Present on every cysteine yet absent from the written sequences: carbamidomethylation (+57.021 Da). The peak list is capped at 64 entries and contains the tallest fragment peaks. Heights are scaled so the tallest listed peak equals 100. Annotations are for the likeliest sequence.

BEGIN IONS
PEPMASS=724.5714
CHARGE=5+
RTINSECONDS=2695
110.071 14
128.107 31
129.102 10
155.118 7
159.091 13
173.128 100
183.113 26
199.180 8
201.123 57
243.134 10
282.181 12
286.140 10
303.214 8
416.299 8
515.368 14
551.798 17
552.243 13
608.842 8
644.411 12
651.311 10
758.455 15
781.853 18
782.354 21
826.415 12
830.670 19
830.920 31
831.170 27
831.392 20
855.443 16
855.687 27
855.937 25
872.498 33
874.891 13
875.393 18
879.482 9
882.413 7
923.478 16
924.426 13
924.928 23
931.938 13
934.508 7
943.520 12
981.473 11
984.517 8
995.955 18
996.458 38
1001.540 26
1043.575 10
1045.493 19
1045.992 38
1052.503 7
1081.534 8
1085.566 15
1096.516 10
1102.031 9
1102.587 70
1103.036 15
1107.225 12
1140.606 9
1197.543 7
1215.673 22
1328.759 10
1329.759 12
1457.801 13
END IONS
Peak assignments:
- 303.214: y2
- 416.299: y3
- 515.368: y4
- 644.411: y5
- 758.455: y6
- 872.498: y7
- 1001.540: y8
- 1102.587: y9
- 551.798: y9^2+
- 1215.673: y10
- 1328.759: y11
- 1457.801: y12
- 1043.575: y17^2+
- 923.478: y23^3+
- 1107.225: y28^3+
- 201.123: b2
- 931.938: b17^2+
- 129.102: y1-H2O
- 984.517: y8-NH3
- 1085.566: y9-NH3
- 934.508: y15-H2O^2+
- 183.113: b2-H2O
- 282.181: b3-H2O
- 173.128: a2
- 243.134: internal IQ[+0.9840]
- 286.140: internal VGE
- 110.071: imm. H
- 159.091: imm. W
- 1329.759: y11 13C
Leading candidate: VTVGEVEHPM[+15.9949]TEAHSIQ[+0.9840]WIELITENNEVLRK (confidence 0.40); or VTVGEVEHPM[+15.9949]TEAHSIQWIELITENNEVLRK with an M+1 precursor (confidence 0.30)
Deamidation and a 13C precursor both add about 1 Da.
Precursor neutral mass: 3617.821 Da

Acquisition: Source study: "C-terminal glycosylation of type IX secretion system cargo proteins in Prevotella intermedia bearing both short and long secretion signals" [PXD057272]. Derived from Prevotella intermedia ATCC 25611 = DSM 20706. The study characterises C-terminal glycosylation and signal cleavage of type IX secretion system cargo proteins in Prevotella intermedia, which carry short or long C-terminal signal domains. Membrane and outer membrane vesicle fractions were partially deglycosylated, separated by SDS-PAGE into gel segments and analysed by LC-MS/MS; culture fluid proteins below 10 kDa were analysed to locate cleavage sites. Conditions of this sample: strain: ATCC 25611; medium: brain-heart infusion and tryptic soy broth with hemin, vitamin K and cysteine; time: 24 h growth. The protein sample was treated with trypsin for digestion. The peptides were measured on Orbitrap Fusion Lumos.